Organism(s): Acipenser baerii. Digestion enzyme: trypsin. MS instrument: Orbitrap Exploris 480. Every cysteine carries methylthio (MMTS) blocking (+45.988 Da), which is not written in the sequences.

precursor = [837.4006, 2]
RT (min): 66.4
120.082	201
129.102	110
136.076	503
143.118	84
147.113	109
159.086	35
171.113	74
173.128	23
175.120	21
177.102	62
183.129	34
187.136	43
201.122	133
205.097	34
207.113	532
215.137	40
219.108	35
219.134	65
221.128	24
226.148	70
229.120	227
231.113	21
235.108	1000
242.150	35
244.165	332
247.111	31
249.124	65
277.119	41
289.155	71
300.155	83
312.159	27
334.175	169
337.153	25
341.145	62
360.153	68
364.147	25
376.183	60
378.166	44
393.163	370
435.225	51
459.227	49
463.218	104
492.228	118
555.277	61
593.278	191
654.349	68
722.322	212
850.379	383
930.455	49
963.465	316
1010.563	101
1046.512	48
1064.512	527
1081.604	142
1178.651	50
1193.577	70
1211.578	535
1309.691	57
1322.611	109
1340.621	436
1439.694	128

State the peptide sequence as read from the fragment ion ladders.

Converting the precursor at m/z 837.4006 (2+) to neutral mass gives 1672.787 Da.

y ions read from the C-terminal end; the starting point is water plus a proton (19.018):
y1 147.113: +128.095 = K
y2 244.165: +97.052 = P
y3 393.163: +148.998 = C(+45.99)
y4 492.228: +99.065 = V
y5 593.278: +101.050 = T
y6 722.322: +129.044 = E
y7 850.379: +128.057 = Q
y8 963.465: +113.086 = L/I
y9 1064.512: +101.047 = T
y10 1211.578: +147.066 = F
y11 1340.621: +129.043 = E
y12 1439.694: +99.073 = V
The whole peptide (MH+) lies 234.10 above the last y ion, matching possibly A + Y, or F + S, or H + P

The b-ion series, read from the N-terminus, with a start of 1.007 (one proton):
b2 235.108: +234.101 = possibly A + Y, or F + S, or H + P
b3 334.175: +99.067 = V
b4 463.218: +129.043 = E

Reading, N- to C-terminus: <gap 234.101>VEFTLQETVCPK (unresolved stretches are given as masses). L stands for leucine or isoleucine, which have the same mass.

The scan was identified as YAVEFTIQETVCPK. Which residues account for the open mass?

234.101 Da is YA, whose residues add up to 234.100.
Its calculated mass is 1672.784 Da, and the precursor gives 1672.787.

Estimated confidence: confident
Ion assignments: imm. F 120.082, y1-H2O 129.102, imm. Y 136.076, internal AV-CO 143.118, y1 147.113, internal AV 171.113, internal TV-CO 173.128, internal TV 201.122, a2 207.113, internal TI 215.137, internal FT-CO 221.128, internal VE 229.120, internal FT-H2O 231.113, b2 235.108, internal IQ 242.150, y2 244.165, internal FT 249.124, internal EF 277.119, internal AVE 300.155, b3 334.175, internal EFT-H2O 360.153, internal VEF 376.183, internal EFT 378.166, y3 393.163, a4 435.225, b4 463.218, y4 492.228, y5 593.278, y6 722.322, y7 850.379, y8 963.465, y9 1064.512, y10-H2O 1193.577, y10 1211.578, y11-H2O 1322.611, y11 1340.621, y12 1439.694